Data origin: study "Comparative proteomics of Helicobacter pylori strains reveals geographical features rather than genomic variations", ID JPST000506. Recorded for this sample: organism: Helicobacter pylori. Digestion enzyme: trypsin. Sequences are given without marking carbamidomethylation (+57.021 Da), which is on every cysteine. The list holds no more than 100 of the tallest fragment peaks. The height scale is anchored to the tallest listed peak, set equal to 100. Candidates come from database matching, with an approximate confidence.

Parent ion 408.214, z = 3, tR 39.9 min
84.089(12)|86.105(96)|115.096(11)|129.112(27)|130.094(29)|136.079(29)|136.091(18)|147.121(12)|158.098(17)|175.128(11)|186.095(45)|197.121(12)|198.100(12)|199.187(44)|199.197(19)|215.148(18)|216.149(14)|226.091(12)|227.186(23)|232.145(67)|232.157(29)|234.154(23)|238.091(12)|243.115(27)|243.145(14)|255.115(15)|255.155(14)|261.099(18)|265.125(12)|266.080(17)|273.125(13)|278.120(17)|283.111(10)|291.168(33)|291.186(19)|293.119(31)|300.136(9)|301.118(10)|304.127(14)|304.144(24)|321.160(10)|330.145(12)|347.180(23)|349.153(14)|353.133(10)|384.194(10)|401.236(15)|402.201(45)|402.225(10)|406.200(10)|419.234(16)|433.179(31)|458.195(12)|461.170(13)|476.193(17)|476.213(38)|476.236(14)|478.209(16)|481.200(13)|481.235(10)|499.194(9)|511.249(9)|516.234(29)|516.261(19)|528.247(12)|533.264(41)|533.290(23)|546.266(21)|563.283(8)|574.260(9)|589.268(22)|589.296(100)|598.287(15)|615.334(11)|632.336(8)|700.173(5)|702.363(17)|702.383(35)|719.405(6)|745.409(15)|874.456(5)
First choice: ANYELVNQGSK (prob. 99%)
Chemical formula: C52H83N15O19 | Theoretical neutral mass: 1221.5990 Da | Backbone bonds with an ion: 7 of 10 | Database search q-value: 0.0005 | Neutral mass: 1221.620 Da | Order taken from the database: A1-Y3, S10-K11
Assignments: a2 (158.098), y2 (234.154), y3 (291.168), a3 (321.160), b3 (349.153), precursor-H2O+++ (402.201), y4 (419.234), b4-NH3 (461.170), b4 (478.209), y5-NH3 (516.234), y5 (533.264), b5-NH3 (574.260), y6 (632.336), y7 (745.409), y8 (874.456)